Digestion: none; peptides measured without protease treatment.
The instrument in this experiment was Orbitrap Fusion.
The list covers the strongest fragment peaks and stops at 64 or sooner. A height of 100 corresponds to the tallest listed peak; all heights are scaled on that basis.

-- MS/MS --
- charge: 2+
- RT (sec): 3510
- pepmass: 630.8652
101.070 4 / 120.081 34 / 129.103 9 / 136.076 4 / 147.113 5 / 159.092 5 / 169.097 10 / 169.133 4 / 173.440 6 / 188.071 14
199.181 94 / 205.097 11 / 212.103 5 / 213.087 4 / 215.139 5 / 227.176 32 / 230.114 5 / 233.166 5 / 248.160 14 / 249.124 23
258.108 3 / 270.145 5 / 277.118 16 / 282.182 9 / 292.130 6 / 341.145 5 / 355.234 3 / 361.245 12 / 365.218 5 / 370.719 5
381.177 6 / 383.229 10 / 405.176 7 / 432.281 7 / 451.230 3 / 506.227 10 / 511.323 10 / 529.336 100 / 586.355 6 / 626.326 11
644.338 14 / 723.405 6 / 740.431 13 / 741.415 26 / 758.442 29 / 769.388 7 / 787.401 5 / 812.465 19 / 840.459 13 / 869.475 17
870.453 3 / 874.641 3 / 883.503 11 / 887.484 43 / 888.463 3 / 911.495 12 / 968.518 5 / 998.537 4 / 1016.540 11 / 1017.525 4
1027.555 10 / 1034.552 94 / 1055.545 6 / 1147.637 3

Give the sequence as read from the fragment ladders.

Neutral precursor mass: 1259.716 Da, from m/z 630.8652 at charge 2+.

From a start of water plus a proton (19.018), the y ions read from the C-terminal end:
y1 147.113: +128.095 = K
y2 248.160: +101.047 = T
y3 361.245: +113.085 = L/I
y4 432.281: +71.036 = A
y5 529.336: +97.055 = P
y7 758.442: +229.106 = perhaps Q + T (order unknown)
y8 887.484: +129.042 = E
y9 1034.552: +147.068 = F
y10 1147.637: +113.085 = L/I
From the last y ion up to MH+: 113.09 = L/I

Reading, N- to C-terminus: LLFE[229.106]PALTK (unresolved stretches are given as masses). Leu and Ile weigh the same, so both are written L.

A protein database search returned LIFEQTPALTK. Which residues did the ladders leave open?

QT weighs 229.106, for the gap of 229.106.
The peptide's calculated mass is 1259.713 Da.

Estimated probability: 0.99
Annotated peaks: 529.34 y5, 199.18 a2, 1034.55 y9, 887.48 y8, 120.08 F immonium, 227.18 b2, 758.44 y7, 741.42 y7-17, 249.12 int. FE-28, 869.48 y8-18, 277.12 int. FE, 248.16 y2, 740.43 y7-18, 361.25 y3, 1016.54 y9-18, 383.23 int. TPAL, 511.32 y5-18, 169.10 int. PA, 506.23 int. FEQT, 129.10 y1-18, 282.18 int. PAL, 432.28 y4, 405.18 int. FEQ, 212.10 int. QT-18, 230.11 int. QT, 270.15 int. TPA, 370.72 y7-18^2+, 215.14 int. LT, 147.11 y1, 1017.53 y9-17, 101.07 Q immonium, 1147.64 y10, 870.45 y8-17, 258.11 int. EQ